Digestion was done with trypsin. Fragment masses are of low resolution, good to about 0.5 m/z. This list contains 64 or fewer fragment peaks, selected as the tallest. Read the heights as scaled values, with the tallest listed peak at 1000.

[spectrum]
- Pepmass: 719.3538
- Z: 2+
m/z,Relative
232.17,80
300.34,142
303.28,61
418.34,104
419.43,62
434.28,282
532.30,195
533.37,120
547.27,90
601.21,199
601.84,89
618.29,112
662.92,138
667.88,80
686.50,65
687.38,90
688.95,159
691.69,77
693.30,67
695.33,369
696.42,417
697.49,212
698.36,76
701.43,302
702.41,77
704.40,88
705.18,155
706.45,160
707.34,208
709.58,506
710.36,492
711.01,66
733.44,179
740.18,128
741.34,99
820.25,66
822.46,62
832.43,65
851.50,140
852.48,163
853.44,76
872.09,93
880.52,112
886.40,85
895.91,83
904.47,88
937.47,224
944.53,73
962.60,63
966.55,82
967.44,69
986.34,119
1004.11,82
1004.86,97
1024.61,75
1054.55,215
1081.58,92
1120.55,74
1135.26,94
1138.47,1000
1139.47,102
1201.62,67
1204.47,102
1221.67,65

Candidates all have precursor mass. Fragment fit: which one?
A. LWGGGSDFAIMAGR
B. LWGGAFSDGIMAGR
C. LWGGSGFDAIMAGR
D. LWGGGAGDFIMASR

Chosen: C (LWGGSGFDAIMAGR). b and y ions with a match: 15 for A, 11 for B, 17 for C and 6 for D.

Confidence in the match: 99%
Peak annotations: y2 (232.17) | b2 (300.34) | y3 (303.28) | y4 (434.28) | y5 (547.27) | y6 (618.29) | y13(2+) (662.92) | b7-H2O (687.38) | b7 (705.18) | y7 (733.44) | b8 (820.25) | y8 (880.52) | y9 (937.47) | b10-H2O (986.34) | y10 (1024.61) | y11 (1081.58) | y12-H2O (1120.55) | y12 (1138.47) | y12 M+1 (1139.47)